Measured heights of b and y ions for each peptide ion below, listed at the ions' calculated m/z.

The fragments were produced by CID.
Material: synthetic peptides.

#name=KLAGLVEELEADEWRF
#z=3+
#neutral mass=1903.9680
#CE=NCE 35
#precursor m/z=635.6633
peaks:
870.45: 100 b15++
541.81: 84 b10++
699.36: 36 b13++
752.34: 33 y5
508.27: 32 y3
792.40: 26 b14++
823.37: 26 y6
577.33: 19 b11++
322.19: 15 y2
953.57: 14 b9
477.29: 12 b9++
952.42: 11 y7
483.33: 10 b5
840.48: 10 b8
582.40: 8 b6
711.44: 7 b7
1082.61: 5 b10
412.19: 4 y6++
533.25: 4 y8++
420.74: 3 b8++
476.71: 3 y7++
376.67: 1 y5++
662.30: 1 y10++
$$$$

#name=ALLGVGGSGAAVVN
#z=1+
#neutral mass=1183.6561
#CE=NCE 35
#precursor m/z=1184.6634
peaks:
953.54: 100 b12
1052.61: 95 b13
854.47: 32 b11
783.44: 14 b10
887.46: 12 y11
731.37: 11 y9
712.40: 9 b9
1000.54: 9 y12
655.38: 3 b8
674.35: 3 y8
830.44: 3 y10
473.27: 2 y5
454.30: 1 b5
530.29: 1 y6
568.35: 1 b7
617.33: 1 y7
$$$$

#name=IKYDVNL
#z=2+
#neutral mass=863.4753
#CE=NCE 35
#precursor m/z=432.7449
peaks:
623.30: 100 y5
733.39: 93 b6
619.34: 70 b5
242.19: 50 b2
246.14: 47 y2
367.20: 36 b6++
751.40: 28 y6
345.21: 22 y3
132.10: 20 y1
520.28: 14 b4
405.25: 13 b3
376.20: 9 y6++
460.24: 5 y4
260.64: 2 b4++
310.18: 2 b5++
$$$$

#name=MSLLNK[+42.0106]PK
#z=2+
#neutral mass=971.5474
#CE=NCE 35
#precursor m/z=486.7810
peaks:
528.31: 100 y4
754.48: 97 y6
641.40: 93 y5
841.51: 58 y7
219.08: 31 b2
377.74: 31 y6++
244.17: 30 y2
332.16: 30 b3
445.25: 28 b4
414.27: 23 y3
729.40: 15 b6
421.26: 12 y7++
559.29: 12 b5
826.45: 6 b7
147.11: 5 y1
413.73: 5 b7++
365.20: 3 b6++
$$$$

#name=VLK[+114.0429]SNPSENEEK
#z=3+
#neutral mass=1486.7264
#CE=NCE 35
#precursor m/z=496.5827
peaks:
638.29: 100 y10++
485.25: 97 b8++
416.69: 96 y7++
648.28: 31 y5
656.37: 22 b5
420.73: 19 b7++
213.16: 13 b2
519.24: 11 y4
455.30: 10 b3
832.37: 10 y7
694.84: 9 y11++
735.32: 8 y6
276.16: 7 y2
473.71: 7 y8++
517.23: 7 y9++
542.33: 7 b4
606.80: 6 b10++
671.32: 6 b11++
377.22: 5 b6++
328.69: 4 b5++
368.16: 3 y6++
405.20: 2 y3
271.67: 1 b4++
324.65: 1 y5++
$$$$

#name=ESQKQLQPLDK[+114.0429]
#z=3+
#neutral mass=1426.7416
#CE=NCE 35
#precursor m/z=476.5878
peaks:
586.32: 100 y4
293.66: 49 y4++
421.72: 20 b7++
357.69: 19 y5++
261.16: 16 y1
376.18: 13 y2
470.25: 12 b8++
414.23: 8 y6++
542.31: 7 y8++
584.30: 7 b10++
842.44: 4 b7
714.38: 3 y5
526.79: 2 b9++
601.29: 2 b5
606.34: 2 y9++
$$$$